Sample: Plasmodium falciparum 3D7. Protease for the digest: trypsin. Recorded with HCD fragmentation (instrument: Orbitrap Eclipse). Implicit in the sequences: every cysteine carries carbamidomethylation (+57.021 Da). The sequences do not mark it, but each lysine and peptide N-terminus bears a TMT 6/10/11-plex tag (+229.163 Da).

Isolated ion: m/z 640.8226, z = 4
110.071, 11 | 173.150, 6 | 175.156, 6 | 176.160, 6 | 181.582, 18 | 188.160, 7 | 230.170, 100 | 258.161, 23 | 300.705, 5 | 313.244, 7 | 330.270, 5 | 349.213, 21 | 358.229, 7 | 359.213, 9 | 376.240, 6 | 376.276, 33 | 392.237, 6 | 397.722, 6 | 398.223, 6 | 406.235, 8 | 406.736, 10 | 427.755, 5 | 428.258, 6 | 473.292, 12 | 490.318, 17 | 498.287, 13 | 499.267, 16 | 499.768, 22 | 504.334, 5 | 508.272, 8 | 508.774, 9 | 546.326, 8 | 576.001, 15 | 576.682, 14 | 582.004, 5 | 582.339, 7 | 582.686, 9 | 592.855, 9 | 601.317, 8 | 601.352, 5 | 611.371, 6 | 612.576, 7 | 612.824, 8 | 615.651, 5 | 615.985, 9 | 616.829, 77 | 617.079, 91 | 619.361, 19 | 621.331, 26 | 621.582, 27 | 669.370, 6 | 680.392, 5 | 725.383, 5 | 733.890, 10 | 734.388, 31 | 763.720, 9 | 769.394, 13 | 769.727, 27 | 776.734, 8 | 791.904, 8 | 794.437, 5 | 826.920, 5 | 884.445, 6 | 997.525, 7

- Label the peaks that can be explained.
  230.17 = tag ion, 258.16 = b(2)++, 349.21 = b(4)-H3PO4++, 359.21 = b(1), 376.28 = y(1), 406.24 = b(5)-H3PO4++, 473.29 = y(2)-NH3, 490.32 = y(2), 498.29 = b(2)-NH3, 499.27 = b(7)-H3PO4++, 546.33 = y(5)++, 601.35 = y(3)-H2O, 611.37 = b(3)-NH3, 619.36 = y(3), 734.39 = y(4), 997.53 = b(7)-H3PO4

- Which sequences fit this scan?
  ERIS[Phospho]NADENMKDENK 99%

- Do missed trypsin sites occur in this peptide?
  2 missed: after R2 and K11.

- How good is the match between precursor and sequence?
  Error +0.2 ppm vs. calculated m/z 640.8225.